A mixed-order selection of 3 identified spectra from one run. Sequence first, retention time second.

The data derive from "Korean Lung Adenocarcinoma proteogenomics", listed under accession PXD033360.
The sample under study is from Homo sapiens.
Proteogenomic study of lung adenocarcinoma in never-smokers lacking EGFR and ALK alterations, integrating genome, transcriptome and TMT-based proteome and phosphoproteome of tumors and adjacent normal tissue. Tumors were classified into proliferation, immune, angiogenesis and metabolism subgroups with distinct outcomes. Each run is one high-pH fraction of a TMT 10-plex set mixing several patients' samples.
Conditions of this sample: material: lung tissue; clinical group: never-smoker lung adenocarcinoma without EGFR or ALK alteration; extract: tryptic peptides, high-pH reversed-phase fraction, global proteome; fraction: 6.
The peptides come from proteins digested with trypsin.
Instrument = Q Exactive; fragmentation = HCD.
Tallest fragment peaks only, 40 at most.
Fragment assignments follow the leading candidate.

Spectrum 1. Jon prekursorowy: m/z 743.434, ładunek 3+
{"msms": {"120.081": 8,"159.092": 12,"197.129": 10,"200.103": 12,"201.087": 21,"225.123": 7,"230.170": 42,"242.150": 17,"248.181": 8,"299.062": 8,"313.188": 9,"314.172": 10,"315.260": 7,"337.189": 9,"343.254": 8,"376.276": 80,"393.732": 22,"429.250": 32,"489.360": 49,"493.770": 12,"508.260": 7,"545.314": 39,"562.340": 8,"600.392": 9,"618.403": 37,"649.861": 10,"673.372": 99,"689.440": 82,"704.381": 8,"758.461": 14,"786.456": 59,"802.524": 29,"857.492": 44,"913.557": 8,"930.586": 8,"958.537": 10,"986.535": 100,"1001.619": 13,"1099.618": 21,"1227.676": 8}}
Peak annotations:
- 376.276: y1 +K(tmt)
- 489.360: y2 +L
- 618.403: y3 +E
- 689.440: y4 +A
- 802.524: y5 +I
- 930.586: y6 +Q
- 1001.619: y7 +A
- 343.254: b1 +(tmt)-L
- 545.314: b3 +SD
- 673.372: b4 +Q
- 786.456: b5 +I
- 857.492: b6 +A
- 986.535: b7 +E
- 1099.618: b8 +L
- 1227.676: b9 +Q
- 600.392: y3-H2O
- 913.557: y6-NH3
- 315.260: a1
- 758.461: a5
- 958.537: a7
- 200.103: internal QA
- 201.087: internal AE
- 242.150: internal QI
- 313.188: internal QIA
- 314.172: internal IAE
- 230.170: tag ion
Proposed peptide: (tmt)-LSDQIAELQAQIAELK(tmt), probability 99%
Retention time: 176.1 min

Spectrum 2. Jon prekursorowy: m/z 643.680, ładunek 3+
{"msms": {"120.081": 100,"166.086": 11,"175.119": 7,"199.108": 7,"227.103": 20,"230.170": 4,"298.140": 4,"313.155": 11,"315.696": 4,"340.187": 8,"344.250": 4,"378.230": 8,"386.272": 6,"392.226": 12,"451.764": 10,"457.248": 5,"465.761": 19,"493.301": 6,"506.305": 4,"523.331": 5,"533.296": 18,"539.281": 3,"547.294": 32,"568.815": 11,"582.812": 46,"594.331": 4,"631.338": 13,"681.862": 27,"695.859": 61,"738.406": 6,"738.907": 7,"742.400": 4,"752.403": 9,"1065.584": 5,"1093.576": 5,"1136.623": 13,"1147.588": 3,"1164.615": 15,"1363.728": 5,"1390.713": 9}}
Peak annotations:
- 166.086: y1 +F
- 313.155: y2 +F
- 386.272: b1 +(tmt)-R
- 523.331: b2 +H
- 392.226: b4²⁺ +PY
- 465.761: b5²⁺ +F
- 1093.576: b6 +Y
- 547.294: b6²⁺
- 1164.615: b7 +A
- 582.812: b7²⁺
- 631.338: b8²⁺ +P
- 1390.713: b9 +E
- 695.859: b9²⁺
- 752.403: b10²⁺ +L
- 506.305: b2-NH3
- 457.248: b5-NH3²⁺
- 1147.588: b7-NH3
- 1065.584: a6
- 1136.623: a7
- 199.108: internal PE-CO
- 227.103: internal PE
- 298.140: internal APE
- 340.187: internal PEL
- 120.081: immonium F
- 230.170: tag ion
Proposed peptide: (tmt)-RHPYFYAPELLFF, probability 99%
Retention time: 169.0 min

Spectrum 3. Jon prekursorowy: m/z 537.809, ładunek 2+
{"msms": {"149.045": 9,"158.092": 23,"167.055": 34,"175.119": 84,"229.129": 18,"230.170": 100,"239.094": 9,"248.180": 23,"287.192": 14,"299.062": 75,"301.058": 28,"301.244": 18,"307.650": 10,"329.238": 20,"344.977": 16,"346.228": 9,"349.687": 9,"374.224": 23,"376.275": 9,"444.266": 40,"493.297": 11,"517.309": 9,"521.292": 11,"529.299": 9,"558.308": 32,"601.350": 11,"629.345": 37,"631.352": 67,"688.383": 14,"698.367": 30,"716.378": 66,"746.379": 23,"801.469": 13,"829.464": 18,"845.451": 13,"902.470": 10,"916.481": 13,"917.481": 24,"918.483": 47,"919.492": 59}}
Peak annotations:
- 175.119: y1 +R
- 517.309: y5
- 631.352: y6 +N
- 746.379: y7 +D
- 329.238: b1 +(tmt)-V
- 444.266: b2 +D
- 558.308: b3 +N
- 629.345: b4 +A
- 716.378: b5 +S
- 829.464: b6 +L
- 158.092: y1-NH3
- 229.129: y2-NH3
- 698.367: b5-H2O
- 301.244: a1
- 601.350: a4
- 688.383: a5
- 801.469: a6
- 529.299: precursor-NH3²⁺
- 230.170: tag ion
Proposed peptide: (tmt)-VDNASLAR, probability 99%
Retention time: 84.4 min